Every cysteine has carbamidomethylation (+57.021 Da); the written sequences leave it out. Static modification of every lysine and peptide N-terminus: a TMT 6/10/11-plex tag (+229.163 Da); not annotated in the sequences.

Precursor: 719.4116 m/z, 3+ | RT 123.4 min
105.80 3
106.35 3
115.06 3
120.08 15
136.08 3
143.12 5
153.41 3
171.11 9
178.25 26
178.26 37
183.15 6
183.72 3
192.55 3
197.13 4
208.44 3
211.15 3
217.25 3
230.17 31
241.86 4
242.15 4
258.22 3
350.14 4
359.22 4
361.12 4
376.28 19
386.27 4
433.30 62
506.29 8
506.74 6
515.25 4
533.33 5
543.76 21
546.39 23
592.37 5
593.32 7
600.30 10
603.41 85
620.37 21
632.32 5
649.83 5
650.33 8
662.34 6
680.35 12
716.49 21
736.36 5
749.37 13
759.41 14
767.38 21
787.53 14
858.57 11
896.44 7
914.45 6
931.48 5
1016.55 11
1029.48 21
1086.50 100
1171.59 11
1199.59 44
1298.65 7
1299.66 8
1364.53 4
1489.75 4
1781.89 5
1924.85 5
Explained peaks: imm. F 120.08, internal GL-CO 143.12, internal GL 171.11, cleaved tag 230.17, internal VAA 242.15, internal SFD 350.14, y1 376.28, y2 433.30, b2 506.29, y3 546.39, b3 593.32, y4 603.41, b4-H2O 662.34, b4 680.35, y5 716.49, b5-H2O 749.37, b5 767.38, y6 787.53, y7 858.57, b6-H2O 896.44, b6 914.45, b7 1029.48, b8 1086.50, a9 1171.59, b9 1199.59, b10 1298.65, b10 M+1 1299.66
Top hit: FESSSFDGLVAAIGLGK
ID confidence: 0.99
Modifications: only the fixed ones
Chemical formula: C93[13C]8H160N20[15N]2O29
Share of listed intensity explained: 68%
Bond coverage: 15 of 16
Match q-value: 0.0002
Protein: Extracellular solute-binding protein family 3 (Dhaf_4752, B8FYZ5)
Species: Desulfitobacterium hafniense
Observed mass: 2155.213 Da

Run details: The sample material stems from Desulfitobacterium hafniense DCB-2. Sample conditions: strain: DCB-2; material: cells; extract: OFF-Gel peptide fraction; fraction: 02. Digestion was done with trypsin. MS/MS on Orbitrap Fusion Lumos, fragmentation by HCD.